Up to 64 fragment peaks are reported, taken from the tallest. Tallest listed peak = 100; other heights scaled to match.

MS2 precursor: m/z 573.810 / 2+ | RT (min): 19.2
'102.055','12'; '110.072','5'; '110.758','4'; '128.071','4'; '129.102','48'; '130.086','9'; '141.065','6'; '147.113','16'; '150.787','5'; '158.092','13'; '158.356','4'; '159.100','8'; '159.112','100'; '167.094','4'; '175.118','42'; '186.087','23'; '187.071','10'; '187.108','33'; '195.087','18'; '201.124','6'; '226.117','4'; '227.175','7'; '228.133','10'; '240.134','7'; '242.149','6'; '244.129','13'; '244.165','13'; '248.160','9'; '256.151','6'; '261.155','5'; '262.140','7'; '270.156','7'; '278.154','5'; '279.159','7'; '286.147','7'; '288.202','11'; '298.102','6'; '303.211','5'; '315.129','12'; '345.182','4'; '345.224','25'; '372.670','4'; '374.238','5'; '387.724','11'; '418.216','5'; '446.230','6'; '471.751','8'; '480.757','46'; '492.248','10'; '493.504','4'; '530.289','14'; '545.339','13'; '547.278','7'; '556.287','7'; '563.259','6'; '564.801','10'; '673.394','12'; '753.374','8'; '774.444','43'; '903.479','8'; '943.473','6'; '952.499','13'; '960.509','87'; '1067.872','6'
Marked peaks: 175.118 y(1) +R; 303.211 y(2) +K; 545.339 y(4) +EL; 673.394 y(5) +Q; 774.444 y(6) +T; 387.724 y(6)^2; 903.479 y(7) +E; 960.509 y(8) +G; 480.757 y(8)^2; 530.289 y(9)^2 +V; 187.108 b(2) +SV; 244.129 b(3) +G; 158.092 y(1)-NH3; 943.473 y(8)-NH3; 471.751 y(8)-H2O^2; 226.117 b(3)-H2O; 159.112 a(2); 564.801 precursor-H2O^2; 187.071 internal GE; 102.055 immonium E
Best hit: SVGETQELKR
Probability correct: 99%
Could also be: none in contention
Matched intensity: 55% | Bond coverage: 8 of 9 | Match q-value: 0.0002 | Order taken from the database: E7-L8

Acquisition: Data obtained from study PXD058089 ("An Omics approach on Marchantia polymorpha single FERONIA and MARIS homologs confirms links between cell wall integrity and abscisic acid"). The biological source of the sample is Marchantia polymorpha. Recorded for this sample: run type: fraction series; material: thallus with rhizoids; pooled conditions: Tak-1, Tak-2, Mpfer-1, Mpmri-1; extract: strong cation exchange fractionation; fraction: SCX fraction 7. enzyme=trypsin. Tandem mass spectra were obtained on Q Exactive Plus by means of HCD fragmentation.